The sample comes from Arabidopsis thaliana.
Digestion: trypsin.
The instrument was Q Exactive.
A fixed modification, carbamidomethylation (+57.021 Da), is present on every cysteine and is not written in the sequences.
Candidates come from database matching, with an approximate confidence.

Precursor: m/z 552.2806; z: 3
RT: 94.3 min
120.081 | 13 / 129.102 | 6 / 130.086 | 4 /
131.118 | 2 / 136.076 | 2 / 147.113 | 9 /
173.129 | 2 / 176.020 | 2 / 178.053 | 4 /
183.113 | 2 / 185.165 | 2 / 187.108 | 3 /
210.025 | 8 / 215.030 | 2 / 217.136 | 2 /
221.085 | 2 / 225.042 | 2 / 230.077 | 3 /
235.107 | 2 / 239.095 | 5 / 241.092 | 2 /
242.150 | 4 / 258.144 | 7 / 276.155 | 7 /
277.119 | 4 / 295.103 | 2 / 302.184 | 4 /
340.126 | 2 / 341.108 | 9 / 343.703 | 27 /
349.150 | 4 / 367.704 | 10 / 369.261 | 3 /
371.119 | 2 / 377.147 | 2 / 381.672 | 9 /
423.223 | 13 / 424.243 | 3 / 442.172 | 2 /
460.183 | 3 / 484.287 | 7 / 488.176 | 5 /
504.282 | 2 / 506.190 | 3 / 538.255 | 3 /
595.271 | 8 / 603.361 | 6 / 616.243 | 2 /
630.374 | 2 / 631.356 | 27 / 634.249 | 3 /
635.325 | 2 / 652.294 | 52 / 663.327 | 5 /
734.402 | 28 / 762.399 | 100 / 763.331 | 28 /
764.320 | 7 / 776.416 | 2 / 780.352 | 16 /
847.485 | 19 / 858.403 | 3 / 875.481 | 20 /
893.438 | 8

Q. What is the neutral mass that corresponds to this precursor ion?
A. The value is 1653.820 Da, the product of (m/z − 1.00728) and 3.

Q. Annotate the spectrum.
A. 762.399 = b6; 652.294 = y6; 734.402 = a6; 763.331 = y7-NH3; 631.356 = b5; 875.481 = b7; 847.485 = a7; 780.352 = y7; 120.081 = immonium F; 423.223 = y3; 147.113 = y1; 381.672 = y7-H2O^2; 893.438 = y8; 595.271 = y5; 484.287 = b4; 258.144 = y2-H2O; 276.155 = y2; 129.102 = y1-H2O; 603.361 = a5; 277.119 = int(FE); 130.086 = y1-NH3; 242.150 = int(IQ); 230.077 = int(GGD); 538.255 = y4; 369.261 = b3; 185.165 = a2; 377.147 = int(GGDF)

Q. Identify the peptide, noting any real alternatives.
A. VIRDFMIQGGDFEK
Reliability: 99%
Runners-up: none close

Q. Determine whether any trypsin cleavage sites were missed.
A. 1, on the C-terminal side of R3.

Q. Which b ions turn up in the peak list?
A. b3, b4, b5, b6 and b7.